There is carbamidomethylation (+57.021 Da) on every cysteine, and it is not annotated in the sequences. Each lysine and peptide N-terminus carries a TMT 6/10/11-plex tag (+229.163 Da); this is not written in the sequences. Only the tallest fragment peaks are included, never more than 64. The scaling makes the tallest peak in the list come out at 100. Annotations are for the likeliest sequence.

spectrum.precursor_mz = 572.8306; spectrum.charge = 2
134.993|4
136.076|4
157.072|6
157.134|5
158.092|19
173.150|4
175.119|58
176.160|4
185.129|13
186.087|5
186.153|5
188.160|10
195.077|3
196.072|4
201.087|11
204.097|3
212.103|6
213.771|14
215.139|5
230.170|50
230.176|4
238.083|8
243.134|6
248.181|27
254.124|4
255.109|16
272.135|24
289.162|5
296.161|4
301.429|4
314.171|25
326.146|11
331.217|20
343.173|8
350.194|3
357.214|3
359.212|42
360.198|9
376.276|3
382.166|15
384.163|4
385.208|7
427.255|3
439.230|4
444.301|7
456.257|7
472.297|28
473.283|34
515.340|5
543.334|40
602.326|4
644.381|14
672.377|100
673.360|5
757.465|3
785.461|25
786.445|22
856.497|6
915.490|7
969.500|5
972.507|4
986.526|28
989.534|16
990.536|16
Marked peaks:
175.119 y1 +R
289.162 y2 +N
360.198 y3 +A
473.283 y4 +L
602.326 y5 +E
673.360 y6 +A
786.445 y7 +L
359.212 b1 +E
472.297 b2 +L
543.334 b3 +A
672.377 b4 +E
785.461 b5 +L
856.497 b6 +A
158.092 y1-NH3
272.135 y2-NH3
343.173 y3-NH3
456.257 y4-NH3
331.217 a1
444.301 a2
515.340 a3
644.381 a4
757.465 a5
157.134 int(LA-CO)
185.129 int(LA)
186.087 int(AN)
201.087 int(AE)
215.139 int(EL-CO)
243.134 int(EL)
296.161 int(LAE-H2O)
314.171 int(LAE)
385.208 int(AELA)
427.255 int(LAEL)
230.170 cleaved tag
Possible identities:
1) ELAELANR [99%]
Chemical formula: C46[13C]4H86N13[15N]O16
Precursor mass error: +1.4 ppm
Intensity explained: 72%
Bond coverage: 7 of 7
Protein: G protein-activated inward rectifier potassium channel 2 (Kcnj6, P48542)
Organism: Mus musculus
Neutral mass: 1143.647 Da

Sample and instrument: The origin of the sample is Mus musculus. Conditions of this sample: run type: fraction series; material: hippocampus; time: 12 months of age; extract: RIPA-insoluble fraction (8 M urea, 2% SDS); tmt mix: wild type and N40K transgenic; fraction: 34. The enzyme used for digestion was trypsin. Spectra were recorded on Q Exactive HF using HCD fragmentation.